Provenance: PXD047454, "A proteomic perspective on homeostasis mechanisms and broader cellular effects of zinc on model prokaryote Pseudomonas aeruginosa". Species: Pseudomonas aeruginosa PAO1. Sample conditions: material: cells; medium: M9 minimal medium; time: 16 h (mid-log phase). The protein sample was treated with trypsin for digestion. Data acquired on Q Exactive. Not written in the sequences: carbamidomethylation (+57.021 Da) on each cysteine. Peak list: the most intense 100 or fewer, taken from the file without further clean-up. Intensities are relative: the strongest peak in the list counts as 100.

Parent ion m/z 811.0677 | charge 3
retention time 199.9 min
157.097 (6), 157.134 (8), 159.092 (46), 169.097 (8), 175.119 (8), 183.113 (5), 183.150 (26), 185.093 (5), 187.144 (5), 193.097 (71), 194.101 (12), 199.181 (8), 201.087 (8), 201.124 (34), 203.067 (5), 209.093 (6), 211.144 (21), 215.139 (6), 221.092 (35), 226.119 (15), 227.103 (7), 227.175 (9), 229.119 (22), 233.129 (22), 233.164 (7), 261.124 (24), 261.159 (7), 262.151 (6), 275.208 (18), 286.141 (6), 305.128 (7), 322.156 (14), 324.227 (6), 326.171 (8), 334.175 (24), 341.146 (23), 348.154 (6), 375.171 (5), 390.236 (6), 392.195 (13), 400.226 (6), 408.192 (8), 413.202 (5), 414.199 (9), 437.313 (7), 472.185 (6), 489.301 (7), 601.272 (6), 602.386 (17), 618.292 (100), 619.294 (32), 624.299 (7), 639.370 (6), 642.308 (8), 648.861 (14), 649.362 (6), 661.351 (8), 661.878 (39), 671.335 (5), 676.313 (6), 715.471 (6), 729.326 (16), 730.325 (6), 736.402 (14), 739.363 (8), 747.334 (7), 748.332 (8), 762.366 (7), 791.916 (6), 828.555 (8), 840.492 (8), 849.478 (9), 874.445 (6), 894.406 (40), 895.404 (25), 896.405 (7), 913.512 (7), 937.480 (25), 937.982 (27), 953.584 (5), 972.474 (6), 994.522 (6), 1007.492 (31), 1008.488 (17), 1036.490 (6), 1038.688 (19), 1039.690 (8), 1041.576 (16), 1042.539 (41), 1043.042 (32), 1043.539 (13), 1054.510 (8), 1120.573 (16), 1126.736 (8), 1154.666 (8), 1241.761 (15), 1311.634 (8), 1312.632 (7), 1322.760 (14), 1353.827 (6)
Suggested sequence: EVLGDQPIDSWAILFEPENMK
How sure: 98%
Also possible: nothing close
Modified residues: none
Molecular formula: C110H167N25O35S
Intensity explained: 40%
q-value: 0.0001
From protein: Spermidine-binding periplasmic protein SpuE (spuE, Q9I6J0)
Order not shown by the fragments: E1-V2, L3-Q6, I8-S10, W11-A12, N19-K21
Annotated peaks: immonium W = 159.092, a2+ = 201.124, b2+ = 229.119, y4++ = 261.124, int(LGD) = 286.141, int(PID) = 326.171, int(DQP) = 341.146, y3-NH3+ = 375.171, y3+ = 392.195, int(PIDS) = 413.202, int(LGDQ) = 414.199, int(PENM) = 472.185, y5-NH3+ = 601.272, y5+ = 618.292, y5+ M+1 = 619.294, b6-H2O+ = 624.299, b6+ = 642.308, y6-H2O+ = 729.326, y6-H2O+ M+1 = 730.325, b7+ = 739.363, y6+ = 747.334, y7+ = 894.406, y7+ M+1 = 895.404, y7+ M+2 = 896.405, y8+ = 1007.492, y8+ M+1 = 1008.488, b10-H2O+ = 1036.490, b10+ = 1054.510, y9+ = 1120.573, b12+ = 1311.634, b12+ M+1 = 1312.632
Further peaks fit a co-eluting peptide: GYLSPYFVNKPDTMAAELDSPLLLLVDKK (4+, m/z 810.18): b2+ = 221.092, y2+ = 275.208, b3+ = 334.175, y3+ = 390.236, y4+ = 489.301, y5+ = 602.386, y6+ = 715.471, y7+ = 828.555, y9+ = 1038.688